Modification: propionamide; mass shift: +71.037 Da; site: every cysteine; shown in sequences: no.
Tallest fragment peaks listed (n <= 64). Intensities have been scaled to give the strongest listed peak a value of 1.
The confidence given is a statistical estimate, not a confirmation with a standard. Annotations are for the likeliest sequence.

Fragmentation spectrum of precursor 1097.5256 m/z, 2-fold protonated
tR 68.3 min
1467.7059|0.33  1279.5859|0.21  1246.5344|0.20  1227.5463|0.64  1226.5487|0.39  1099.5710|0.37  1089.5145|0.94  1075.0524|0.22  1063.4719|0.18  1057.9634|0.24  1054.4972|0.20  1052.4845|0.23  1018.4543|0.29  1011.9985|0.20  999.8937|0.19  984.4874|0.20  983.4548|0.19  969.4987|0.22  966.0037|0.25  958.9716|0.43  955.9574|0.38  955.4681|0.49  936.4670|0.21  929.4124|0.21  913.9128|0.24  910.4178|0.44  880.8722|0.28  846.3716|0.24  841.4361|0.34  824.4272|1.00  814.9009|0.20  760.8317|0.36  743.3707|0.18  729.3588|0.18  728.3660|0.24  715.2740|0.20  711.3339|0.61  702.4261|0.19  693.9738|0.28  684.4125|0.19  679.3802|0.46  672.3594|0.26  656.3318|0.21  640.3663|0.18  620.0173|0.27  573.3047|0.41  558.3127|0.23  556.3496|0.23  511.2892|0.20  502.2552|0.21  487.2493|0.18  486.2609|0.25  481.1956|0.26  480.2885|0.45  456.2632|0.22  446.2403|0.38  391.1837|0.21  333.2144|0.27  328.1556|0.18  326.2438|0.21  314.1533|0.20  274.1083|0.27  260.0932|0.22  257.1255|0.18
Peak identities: 333.2144: y3 | 480.2885: y4 | 679.3802: y6 | 1052.4845: y9 | 1226.5487: y11 | 1467.7059: y13 | 955.4681: y17^2+ | 1011.9985: y18^2+
Candidate peptides: {"NGLLSNQLQSSEDEQAFVSK": "highly likely"}
Formula: C92H148N26O36
Calculated monoisotopic mass: 2193.0550 Da
Precursor error: -8.3 ppm
Matched intensity: 15%
From protein: A-type voltage-gated potassium channel KCND2 (KCND2, Q9NZV8)
Precursor neutral mass: 2193.037 Da
Order taken from the database: N1-G2, L4-Q7, L8-Q9, E12-E14, Q15-A16, V18-K20

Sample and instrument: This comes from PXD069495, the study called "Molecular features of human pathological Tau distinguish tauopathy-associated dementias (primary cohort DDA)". The sample originates from Homo sapiens. Conditions of this sample: material: cerebral cortex; clinical group: Alzheimer disease; extract: sarkosyl-insoluble fraction. Enzymatic digestion was performed using trypsin. Mass spectrometer used: timsTOF Pro.